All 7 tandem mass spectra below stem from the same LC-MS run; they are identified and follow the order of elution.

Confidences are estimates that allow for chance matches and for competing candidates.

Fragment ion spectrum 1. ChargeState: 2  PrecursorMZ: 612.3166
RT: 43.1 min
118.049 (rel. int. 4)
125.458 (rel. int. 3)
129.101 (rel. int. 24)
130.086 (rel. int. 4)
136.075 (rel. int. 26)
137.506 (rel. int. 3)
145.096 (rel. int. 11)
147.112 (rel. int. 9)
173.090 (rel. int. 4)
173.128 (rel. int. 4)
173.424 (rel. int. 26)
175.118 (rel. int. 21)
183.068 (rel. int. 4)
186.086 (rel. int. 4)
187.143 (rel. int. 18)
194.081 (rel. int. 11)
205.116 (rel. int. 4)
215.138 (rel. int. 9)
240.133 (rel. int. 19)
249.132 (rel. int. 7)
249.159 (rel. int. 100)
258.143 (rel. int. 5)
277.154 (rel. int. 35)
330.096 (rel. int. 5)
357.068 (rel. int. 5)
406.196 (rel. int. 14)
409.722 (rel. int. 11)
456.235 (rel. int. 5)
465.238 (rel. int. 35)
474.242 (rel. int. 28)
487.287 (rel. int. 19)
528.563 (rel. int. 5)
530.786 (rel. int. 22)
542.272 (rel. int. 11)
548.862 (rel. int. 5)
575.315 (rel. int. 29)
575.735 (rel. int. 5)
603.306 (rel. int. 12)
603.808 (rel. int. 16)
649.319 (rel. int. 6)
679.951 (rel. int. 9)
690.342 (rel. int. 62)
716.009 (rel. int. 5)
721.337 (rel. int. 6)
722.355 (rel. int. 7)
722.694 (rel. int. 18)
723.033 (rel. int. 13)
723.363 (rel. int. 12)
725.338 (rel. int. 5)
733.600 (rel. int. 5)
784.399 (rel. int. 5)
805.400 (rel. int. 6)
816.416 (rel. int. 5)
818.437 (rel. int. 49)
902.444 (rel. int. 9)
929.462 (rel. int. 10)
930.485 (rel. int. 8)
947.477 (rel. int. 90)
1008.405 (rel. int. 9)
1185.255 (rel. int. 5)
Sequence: YIEKDSALER
Reliability: 0.99
Fragment ions: 136.075 -> Y immonium, 175.118 -> y1, 240.133 -> internal EK-H2O, 249.159 -> a2, 258.143 -> internal EK, 277.154 -> b2, 406.196 -> b3, 409.722 -> y7²⁺, 465.238 -> y8-H2O²⁺, 474.242 -> y8²⁺, 530.786 -> y9²⁺, 575.315 -> y5, 603.306 -> prec-H2O²⁺, 603.808 -> prec-NH3²⁺, 649.319 -> b5, 690.342 -> y6, 818.437 -> y7, 929.462 -> y8-H2O, 947.477 -> y8

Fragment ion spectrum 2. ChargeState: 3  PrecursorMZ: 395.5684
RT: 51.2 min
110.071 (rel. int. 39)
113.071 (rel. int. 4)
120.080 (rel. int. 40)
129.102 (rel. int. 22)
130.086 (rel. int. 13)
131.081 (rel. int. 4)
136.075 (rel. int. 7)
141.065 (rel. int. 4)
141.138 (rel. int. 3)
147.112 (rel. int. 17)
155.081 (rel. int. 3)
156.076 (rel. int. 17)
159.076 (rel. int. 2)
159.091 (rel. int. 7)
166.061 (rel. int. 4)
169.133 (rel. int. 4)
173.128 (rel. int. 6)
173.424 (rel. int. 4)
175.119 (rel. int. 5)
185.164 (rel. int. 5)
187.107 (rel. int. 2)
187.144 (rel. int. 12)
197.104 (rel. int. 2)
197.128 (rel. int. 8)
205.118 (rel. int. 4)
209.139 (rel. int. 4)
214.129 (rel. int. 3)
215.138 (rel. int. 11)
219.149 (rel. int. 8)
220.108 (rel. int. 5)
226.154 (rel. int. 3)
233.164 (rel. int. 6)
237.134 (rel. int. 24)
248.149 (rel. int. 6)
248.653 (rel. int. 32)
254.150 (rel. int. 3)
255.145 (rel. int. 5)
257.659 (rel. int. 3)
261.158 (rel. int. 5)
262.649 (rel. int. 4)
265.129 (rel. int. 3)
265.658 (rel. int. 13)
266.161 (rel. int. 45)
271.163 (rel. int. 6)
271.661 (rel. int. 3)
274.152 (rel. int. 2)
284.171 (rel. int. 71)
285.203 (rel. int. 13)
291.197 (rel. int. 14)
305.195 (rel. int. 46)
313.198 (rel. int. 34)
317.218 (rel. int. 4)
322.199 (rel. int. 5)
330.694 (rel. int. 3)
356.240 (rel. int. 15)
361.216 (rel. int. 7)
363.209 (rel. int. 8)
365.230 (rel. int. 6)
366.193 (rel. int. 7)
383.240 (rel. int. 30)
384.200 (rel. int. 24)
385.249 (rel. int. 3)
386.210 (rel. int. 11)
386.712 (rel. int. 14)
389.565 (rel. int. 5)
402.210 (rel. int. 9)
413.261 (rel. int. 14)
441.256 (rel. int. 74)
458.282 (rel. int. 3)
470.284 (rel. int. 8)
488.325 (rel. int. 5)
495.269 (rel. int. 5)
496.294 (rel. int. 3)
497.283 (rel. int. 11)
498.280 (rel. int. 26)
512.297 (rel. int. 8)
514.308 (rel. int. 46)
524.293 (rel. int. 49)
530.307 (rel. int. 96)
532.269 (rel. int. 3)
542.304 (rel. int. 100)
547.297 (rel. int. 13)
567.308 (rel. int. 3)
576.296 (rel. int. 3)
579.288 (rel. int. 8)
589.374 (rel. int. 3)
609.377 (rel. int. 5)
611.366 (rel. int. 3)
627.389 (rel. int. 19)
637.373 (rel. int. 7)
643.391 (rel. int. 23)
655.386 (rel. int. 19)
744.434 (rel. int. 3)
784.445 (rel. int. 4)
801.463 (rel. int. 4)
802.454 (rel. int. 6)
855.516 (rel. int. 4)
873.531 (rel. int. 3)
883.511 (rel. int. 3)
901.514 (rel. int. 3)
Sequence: RGVAGTIFVHK
Reliability: 0.99
Fragment ions: 110.071 -> H immonium, 120.080 -> F immonium, 129.102 -> y1-H2O, 130.086 -> y1-NH3, 131.081 -> internal GT-CO, 141.065 -> internal GT-H2O, 147.112 -> y1, 159.076 -> internal GT, 187.144 -> internal TI-CO, 197.104 -> b2-NH3, 197.128 -> internal TI-H2O, 209.139 -> internal VH-CO, 214.129 -> b2, 215.138 -> internal TI, 233.164 -> internal IF-CO, 237.134 -> internal VH, 261.158 -> internal IF, 262.649 -> b6-H2O²⁺, 265.658 -> y4²⁺, 266.161 -> y2-H2O, 284.171 -> y2, 285.203 -> a3, 313.198 -> b3, 322.199 -> y5²⁺, 365.230 -> y3-H2O, 383.240 -> y3, 384.200 -> internal FVH, 389.565 -> prec-H2O³⁺, 413.261 -> a5, 441.256 -> b5, 497.283 -> internal IFVH, 512.297 -> y4-H2O, 514.308 -> a6, 524.293 -> b6-H2O, 530.307 -> y4, 542.304 -> b6, 627.389 -> a7, 637.373 -> b7-H2O, 643.391 -> y5, 655.386 -> b7, 744.434 -> y6, 784.445 -> b8-H2O, 801.463 -> y7, 802.454 -> b8, 883.511 -> b9-H2O

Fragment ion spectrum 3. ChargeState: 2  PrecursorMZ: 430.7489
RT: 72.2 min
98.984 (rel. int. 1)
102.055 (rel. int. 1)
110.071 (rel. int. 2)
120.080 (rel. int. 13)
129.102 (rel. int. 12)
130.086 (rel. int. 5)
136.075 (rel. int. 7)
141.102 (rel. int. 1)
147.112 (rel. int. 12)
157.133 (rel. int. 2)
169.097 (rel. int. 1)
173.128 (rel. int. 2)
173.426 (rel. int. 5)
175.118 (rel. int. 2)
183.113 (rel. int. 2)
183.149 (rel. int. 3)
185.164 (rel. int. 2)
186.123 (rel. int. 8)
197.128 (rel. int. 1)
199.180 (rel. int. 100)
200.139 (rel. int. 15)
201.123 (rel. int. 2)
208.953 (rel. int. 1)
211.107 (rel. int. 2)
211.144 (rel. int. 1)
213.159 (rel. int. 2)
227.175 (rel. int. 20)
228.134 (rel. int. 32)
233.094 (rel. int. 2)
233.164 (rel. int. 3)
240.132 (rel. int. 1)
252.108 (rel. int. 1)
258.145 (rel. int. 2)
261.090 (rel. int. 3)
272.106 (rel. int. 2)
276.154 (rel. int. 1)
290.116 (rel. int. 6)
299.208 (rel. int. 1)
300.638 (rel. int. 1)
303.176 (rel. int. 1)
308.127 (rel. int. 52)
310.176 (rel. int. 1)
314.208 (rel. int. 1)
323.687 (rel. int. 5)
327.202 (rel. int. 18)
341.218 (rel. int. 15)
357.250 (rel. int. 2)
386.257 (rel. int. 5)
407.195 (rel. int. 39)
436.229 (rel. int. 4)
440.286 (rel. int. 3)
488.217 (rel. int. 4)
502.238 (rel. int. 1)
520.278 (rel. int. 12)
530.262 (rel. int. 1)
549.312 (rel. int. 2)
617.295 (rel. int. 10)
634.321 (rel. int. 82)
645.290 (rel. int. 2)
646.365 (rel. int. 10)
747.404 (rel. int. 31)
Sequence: IINIVC[+58.0055]K
Reliability: 0.90
Fragment ions: 129.102 -> y1-H2O, 130.086 -> y1-NH3, 147.112 -> y1, 185.164 -> internal IV-CO, 199.180 -> a2, 200.139 -> internal IN-CO, 213.159 -> internal IV, 227.175 -> b2, 228.134 -> internal IN, 233.094 -> internal VC[+58.0055]-CO, 261.090 -> internal VC[+58.0055], 290.116 -> y2-H2O, 308.127 -> y2, 327.202 -> internal NIV, 341.218 -> b3, 407.195 -> y3, 440.286 -> internal INIV, 488.217 -> internal NIVC[+58.0055], 520.278 -> y4, 617.295 -> y5-NH3, 634.321 -> y5, 747.404 -> y6

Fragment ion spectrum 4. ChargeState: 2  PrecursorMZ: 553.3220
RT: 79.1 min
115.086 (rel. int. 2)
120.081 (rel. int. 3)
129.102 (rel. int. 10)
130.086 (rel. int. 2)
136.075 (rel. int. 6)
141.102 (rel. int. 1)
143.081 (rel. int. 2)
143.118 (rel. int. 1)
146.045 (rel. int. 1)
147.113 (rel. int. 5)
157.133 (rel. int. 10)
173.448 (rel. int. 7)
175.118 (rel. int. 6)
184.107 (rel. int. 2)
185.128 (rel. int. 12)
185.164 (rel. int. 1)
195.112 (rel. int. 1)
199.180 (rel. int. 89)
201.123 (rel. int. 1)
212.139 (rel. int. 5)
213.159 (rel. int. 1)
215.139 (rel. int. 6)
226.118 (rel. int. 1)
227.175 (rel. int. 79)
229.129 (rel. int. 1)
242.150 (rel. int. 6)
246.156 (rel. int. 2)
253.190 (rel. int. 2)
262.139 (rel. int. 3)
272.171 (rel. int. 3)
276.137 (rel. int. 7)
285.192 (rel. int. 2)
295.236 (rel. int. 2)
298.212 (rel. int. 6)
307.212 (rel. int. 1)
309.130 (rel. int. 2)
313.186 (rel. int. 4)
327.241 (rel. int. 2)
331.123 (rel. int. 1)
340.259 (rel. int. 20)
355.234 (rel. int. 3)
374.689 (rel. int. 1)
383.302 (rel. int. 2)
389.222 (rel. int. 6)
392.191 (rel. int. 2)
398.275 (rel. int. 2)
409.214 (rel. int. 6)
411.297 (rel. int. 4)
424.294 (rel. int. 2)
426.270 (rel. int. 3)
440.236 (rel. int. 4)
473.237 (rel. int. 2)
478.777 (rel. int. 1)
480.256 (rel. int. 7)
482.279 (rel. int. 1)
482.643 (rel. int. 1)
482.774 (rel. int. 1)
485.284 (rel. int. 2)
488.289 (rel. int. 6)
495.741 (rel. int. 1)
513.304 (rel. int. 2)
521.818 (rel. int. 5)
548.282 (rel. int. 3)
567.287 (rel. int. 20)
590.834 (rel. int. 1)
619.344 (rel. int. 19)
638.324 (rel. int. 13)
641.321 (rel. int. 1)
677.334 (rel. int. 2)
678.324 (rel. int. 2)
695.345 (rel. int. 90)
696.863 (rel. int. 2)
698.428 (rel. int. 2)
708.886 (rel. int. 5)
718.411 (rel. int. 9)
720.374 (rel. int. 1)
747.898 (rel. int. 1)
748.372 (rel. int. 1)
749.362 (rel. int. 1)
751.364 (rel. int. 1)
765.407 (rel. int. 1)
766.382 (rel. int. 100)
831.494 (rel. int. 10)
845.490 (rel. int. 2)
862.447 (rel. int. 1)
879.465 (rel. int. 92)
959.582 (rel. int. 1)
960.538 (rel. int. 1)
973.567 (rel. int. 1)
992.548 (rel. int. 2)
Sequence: LIIAGASAYAR
Reliability: 0.99
Fragment ions: 136.075 -> Y immonium, 157.133 -> internal IA-CO, 175.118 -> y1, 185.128 -> internal IA, 199.180 -> a2, 227.175 -> b2, 229.129 -> y2-NH3, 242.150 -> internal IAG, 246.156 -> y2, 298.212 -> internal IIA, 313.186 -> internal IAGA, 340.259 -> b3, 355.234 -> internal IIAG, 374.689 -> y8-H2O²⁺, 383.302 -> a4, 392.191 -> y3-NH3, 409.214 -> y3, 411.297 -> b4, 440.236 -> y9²⁺, 480.256 -> y4, 567.287 -> y5, 638.324 -> y6, 677.334 -> y7-H2O, 678.324 -> y7-NH3, 695.345 -> y7, 748.372 -> y8-H2O, 749.362 -> y8-NH3, 766.382 -> y8, 862.447 -> y9-NH3, 879.465 -> y9, 992.548 -> y10

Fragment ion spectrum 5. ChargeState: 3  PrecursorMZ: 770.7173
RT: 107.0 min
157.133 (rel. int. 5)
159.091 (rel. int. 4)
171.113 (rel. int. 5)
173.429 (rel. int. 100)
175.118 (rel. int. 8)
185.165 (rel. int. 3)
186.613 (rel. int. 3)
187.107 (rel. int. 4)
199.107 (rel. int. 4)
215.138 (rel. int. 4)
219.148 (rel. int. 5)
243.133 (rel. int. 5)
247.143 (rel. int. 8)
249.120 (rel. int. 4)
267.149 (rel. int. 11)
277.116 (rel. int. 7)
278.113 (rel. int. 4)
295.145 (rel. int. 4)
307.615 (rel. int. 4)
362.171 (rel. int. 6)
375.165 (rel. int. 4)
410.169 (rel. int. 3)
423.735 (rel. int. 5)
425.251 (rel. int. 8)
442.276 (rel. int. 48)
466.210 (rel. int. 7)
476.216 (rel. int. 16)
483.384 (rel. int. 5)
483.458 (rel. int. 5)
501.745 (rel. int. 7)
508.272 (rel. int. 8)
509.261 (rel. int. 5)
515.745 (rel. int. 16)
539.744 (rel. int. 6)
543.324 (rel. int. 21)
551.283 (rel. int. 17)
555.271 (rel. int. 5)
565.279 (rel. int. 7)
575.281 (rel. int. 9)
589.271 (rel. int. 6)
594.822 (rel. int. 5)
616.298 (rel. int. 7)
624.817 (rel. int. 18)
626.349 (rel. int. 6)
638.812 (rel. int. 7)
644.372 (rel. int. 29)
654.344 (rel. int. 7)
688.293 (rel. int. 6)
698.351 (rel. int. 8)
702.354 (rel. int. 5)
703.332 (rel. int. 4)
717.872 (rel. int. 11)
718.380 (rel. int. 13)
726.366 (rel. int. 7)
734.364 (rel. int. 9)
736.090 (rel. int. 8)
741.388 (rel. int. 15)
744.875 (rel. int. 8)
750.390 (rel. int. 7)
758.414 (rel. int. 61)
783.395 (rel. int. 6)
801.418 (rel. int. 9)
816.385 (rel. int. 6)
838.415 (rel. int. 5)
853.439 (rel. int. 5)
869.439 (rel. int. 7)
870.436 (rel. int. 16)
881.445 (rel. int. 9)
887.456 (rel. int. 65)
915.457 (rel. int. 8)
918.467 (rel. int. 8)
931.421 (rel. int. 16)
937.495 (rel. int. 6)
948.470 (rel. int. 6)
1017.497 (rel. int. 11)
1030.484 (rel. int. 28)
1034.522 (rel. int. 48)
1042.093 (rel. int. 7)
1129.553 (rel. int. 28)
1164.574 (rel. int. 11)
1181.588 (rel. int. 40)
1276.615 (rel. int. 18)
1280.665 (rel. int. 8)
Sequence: TPYNPDKDVVFFENTTPGLR
Reliability: 0.99
Fragment ions: 171.113 -> a2, 175.118 -> y1, 199.107 -> b2, 219.148 -> internal VF-CO, 247.143 -> internal VF, 267.149 -> internal FF-CO, 277.116 -> internal FE, 278.113 -> internal YN, 295.145 -> internal FF, 362.171 -> b3, 375.165 -> internal PYN, 425.251 -> y4-NH3, 442.276 -> y4, 466.210 -> b8²⁺, 476.216 -> b4, 515.745 -> b9²⁺, 543.324 -> y5, 565.279 -> b10²⁺, 638.812 -> b11²⁺, 644.372 -> y6, 654.344 -> internal PDKDVV, 688.293 -> b6, 703.332 -> b12-H2O²⁺, 741.388 -> y7-NH3, 758.414 -> y7, 816.385 -> b7, 869.439 -> y15²⁺, 870.436 -> y8-NH3, 887.456 -> y8, 931.421 -> b8, 1017.497 -> y9-NH3, 1030.484 -> b9, 1034.522 -> y9, 1129.553 -> b10, 1164.574 -> y10-NH3, 1181.588 -> y10, 1276.615 -> b11, 1280.665 -> y11

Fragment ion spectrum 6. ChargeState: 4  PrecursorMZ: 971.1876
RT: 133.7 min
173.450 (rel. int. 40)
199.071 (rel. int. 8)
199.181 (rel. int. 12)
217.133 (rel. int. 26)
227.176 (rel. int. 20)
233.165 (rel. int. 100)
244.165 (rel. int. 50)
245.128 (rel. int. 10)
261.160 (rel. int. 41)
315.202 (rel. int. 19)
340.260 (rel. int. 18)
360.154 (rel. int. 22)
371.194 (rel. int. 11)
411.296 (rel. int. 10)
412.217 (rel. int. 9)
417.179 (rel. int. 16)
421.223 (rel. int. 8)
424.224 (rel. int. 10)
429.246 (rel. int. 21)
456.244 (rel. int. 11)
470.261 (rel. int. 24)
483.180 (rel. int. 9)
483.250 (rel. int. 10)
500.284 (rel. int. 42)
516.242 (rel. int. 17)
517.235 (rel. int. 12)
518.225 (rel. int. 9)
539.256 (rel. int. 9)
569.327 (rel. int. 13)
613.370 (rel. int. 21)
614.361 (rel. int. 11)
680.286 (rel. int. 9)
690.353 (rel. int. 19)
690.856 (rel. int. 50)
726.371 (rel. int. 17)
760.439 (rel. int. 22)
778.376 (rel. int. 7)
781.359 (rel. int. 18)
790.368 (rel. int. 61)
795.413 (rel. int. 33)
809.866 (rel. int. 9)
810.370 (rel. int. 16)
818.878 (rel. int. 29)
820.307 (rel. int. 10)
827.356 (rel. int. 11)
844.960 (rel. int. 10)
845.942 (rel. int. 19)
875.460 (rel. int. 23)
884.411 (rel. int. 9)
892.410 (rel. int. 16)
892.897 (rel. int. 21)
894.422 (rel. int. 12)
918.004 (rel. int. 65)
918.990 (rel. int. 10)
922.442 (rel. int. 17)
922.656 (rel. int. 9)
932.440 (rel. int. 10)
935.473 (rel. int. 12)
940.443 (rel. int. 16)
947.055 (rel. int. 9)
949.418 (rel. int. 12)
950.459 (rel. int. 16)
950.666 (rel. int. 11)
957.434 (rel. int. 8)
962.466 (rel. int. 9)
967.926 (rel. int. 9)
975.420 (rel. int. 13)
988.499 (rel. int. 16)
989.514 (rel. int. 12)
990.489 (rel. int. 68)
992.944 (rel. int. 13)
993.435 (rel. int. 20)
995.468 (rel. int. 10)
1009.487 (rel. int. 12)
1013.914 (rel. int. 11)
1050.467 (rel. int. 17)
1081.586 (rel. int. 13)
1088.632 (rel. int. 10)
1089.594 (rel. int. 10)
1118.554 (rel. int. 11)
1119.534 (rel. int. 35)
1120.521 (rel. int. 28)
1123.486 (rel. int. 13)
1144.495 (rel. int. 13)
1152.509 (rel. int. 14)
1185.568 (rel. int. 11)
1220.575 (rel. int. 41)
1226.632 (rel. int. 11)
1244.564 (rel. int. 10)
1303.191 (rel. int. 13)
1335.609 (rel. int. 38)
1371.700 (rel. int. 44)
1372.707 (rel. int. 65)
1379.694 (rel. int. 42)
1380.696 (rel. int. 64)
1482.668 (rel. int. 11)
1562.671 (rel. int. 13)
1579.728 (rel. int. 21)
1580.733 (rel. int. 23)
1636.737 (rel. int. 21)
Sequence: FIYDSGSGLSVKADDNDEANFGPFDTEDDFLANAPK
Reliability: 0.99
Fragment ions: 217.133 -> internal PF-CO, 233.165 -> a2, 244.165 -> y2, 245.128 -> internal PF, 261.160 -> b2, 315.202 -> y3, 360.154 -> internal PFD, 412.217 -> y4-NH3, 417.179 -> internal GPFD, 424.224 -> b3, 429.246 -> y4, 483.250 -> y5-NH3, 500.284 -> y5, 539.256 -> b4, 613.370 -> y6, 760.439 -> y7, 778.376 -> b15²⁺, 781.359 -> y14-H2O²⁺, 790.368 -> y14²⁺, 809.866 -> y15-H2O²⁺, 810.370 -> y15-NH3²⁺, 818.878 -> y15²⁺, 827.356 -> b8, 875.460 -> y8, 892.410 -> y16²⁺, 892.897 -> b17²⁺, 922.442 -> b9-H2O, 940.443 -> b9, 957.434 -> b18²⁺, 990.489 -> y9, 992.944 -> b19²⁺, 1119.534 -> y10, 1123.486 -> b21²⁺, 1220.575 -> y11, 1335.609 -> y12, 1482.668 -> y13, 1579.728 -> y14, 1580.733 -> y14 M+1, 1636.737 -> y15

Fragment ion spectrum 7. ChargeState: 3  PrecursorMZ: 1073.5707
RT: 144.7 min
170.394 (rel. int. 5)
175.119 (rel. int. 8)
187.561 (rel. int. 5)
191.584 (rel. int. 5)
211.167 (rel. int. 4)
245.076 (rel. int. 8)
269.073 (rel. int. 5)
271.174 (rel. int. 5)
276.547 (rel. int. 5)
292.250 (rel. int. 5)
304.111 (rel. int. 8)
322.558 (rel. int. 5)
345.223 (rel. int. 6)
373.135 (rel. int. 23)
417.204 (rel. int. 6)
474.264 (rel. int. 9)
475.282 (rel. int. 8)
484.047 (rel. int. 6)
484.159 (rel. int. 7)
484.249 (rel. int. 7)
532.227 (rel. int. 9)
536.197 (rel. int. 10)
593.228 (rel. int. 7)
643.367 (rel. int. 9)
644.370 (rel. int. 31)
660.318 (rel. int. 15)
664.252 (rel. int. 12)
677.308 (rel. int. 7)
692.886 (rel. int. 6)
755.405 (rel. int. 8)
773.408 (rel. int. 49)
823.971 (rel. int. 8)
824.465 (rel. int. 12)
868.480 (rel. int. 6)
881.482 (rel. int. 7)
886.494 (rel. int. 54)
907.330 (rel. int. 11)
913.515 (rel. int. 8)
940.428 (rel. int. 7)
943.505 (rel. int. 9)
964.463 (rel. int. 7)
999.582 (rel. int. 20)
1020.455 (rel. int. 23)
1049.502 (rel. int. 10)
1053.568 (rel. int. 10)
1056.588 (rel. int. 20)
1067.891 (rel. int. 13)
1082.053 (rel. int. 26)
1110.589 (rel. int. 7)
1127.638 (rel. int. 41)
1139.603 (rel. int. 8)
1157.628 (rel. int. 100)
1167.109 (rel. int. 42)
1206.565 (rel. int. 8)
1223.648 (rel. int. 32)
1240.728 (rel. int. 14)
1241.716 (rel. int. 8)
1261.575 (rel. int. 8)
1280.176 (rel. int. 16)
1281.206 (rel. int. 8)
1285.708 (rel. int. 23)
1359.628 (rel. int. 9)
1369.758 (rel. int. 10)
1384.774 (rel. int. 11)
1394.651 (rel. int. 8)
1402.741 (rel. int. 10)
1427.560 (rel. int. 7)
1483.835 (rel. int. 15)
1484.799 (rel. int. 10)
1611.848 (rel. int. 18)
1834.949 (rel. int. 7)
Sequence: STDLDKILGLGTGADDYVVKPFNPLELTAR
Reliability: 0.99
Fragment ions: 175.119 -> y1, 304.111 -> b3, 417.204 -> b4, 532.227 -> b5, 643.367 -> y11²⁺, 660.318 -> b6, 755.405 -> b7-H2O, 773.408 -> b7, 823.971 -> y14²⁺, 868.480 -> b8-H2O, 881.482 -> y15²⁺, 886.494 -> b8, 913.515 -> y8, 943.505 -> b9, 1056.588 -> b10, 1067.891 -> prec-NH3³⁺, 1082.053 -> y20²⁺, 1139.603 -> y10-H2O, 1157.628 -> y10, 1167.109 -> y22²⁺, 1223.648 -> y23²⁺, 1280.176 -> y24²⁺, 1285.708 -> y11, 1384.774 -> y12, 1483.835 -> y13

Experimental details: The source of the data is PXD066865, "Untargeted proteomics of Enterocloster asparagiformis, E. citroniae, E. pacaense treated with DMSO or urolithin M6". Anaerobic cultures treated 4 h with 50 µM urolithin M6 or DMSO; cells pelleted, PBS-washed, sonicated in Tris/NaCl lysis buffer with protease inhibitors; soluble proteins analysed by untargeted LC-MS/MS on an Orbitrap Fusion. The sample was digested using trypsin. Acquisition instrument: Orbitrap Fusion.